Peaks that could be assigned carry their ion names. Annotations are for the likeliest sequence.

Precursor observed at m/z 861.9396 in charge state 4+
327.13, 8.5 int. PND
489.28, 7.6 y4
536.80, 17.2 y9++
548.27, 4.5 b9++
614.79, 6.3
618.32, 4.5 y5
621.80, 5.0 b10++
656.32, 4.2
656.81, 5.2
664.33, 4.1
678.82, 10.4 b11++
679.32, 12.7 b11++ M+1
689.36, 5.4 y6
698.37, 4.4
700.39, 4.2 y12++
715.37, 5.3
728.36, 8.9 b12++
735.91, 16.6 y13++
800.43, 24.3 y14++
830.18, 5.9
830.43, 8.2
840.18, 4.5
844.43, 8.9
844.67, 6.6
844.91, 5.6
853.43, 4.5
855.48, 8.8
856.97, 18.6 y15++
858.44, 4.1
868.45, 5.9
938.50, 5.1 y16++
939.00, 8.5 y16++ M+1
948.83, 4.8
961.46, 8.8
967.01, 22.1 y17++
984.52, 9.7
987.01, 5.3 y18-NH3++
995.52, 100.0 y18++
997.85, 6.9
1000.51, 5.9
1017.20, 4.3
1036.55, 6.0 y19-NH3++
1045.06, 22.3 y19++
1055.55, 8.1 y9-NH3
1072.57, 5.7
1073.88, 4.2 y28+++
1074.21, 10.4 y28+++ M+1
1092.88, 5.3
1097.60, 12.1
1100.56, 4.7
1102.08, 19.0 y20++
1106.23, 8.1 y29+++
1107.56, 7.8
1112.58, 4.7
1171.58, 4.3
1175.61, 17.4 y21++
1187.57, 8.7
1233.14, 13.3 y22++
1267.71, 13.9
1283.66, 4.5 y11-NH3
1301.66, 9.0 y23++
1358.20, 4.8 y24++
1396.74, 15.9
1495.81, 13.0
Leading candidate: (cam)-APNDFKLHDFNVGGYIEAVLDRNLAENISR
Match confidence: 0.75
Precursor neutral mass: 3443.729 Da

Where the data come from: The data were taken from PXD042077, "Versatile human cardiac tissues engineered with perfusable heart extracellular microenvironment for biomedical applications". The origin of the sample is Sus scrofa domesticus. Porcine hearts decellularized and processed to ECM hydrogel; bottom-up proteomics digestion; LC-MS/MS on Q Exactive HF. Conditions of this sample: material: decellularized heart extracellular matrix hydrogel. Proteolytic enzyme: trypsin. Mass spectrometer: Q Exactive HF. Fragmentation method: HCD.